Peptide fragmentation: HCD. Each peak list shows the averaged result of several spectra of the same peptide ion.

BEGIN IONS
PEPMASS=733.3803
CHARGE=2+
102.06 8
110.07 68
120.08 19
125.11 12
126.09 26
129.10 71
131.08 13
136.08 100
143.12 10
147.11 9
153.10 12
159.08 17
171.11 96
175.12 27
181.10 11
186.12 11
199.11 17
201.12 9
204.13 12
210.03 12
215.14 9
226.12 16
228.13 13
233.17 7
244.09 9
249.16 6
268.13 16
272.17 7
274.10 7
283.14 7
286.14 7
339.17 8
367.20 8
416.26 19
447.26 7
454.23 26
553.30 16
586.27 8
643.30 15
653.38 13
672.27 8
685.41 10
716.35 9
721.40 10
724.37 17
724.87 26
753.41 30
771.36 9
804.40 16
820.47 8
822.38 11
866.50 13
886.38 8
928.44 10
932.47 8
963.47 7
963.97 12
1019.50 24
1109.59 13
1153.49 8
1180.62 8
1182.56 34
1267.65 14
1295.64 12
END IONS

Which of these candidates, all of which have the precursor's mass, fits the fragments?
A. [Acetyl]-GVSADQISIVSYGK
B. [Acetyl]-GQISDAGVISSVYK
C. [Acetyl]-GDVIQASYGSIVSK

The answer is [Acetyl]-GVSADQISIVSYGK, option A.

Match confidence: 0.99
Interpreted peaks: imm(Y) (136.08), a2 (171.11), y1-H2O (129.10), y7 (753.41), y4 (454.23), prec-NH3++ (724.87), b2 (199.11), int. SA (159.08), prec-H2O++ (724.37), b3-H2O (268.13), y5 (553.30), y12 (1267.65), y10 (1109.59), y8 (866.50), int. SA-CO (131.08), y2 (204.13), b2-H2O (181.10), y2-H2O (186.12), y1 (147.11), int. DQ (244.09), int. IS (201.12), y3 (367.20), b4-H2O (339.17), y11 (1180.62), b3 (286.14), int. SAD (274.10)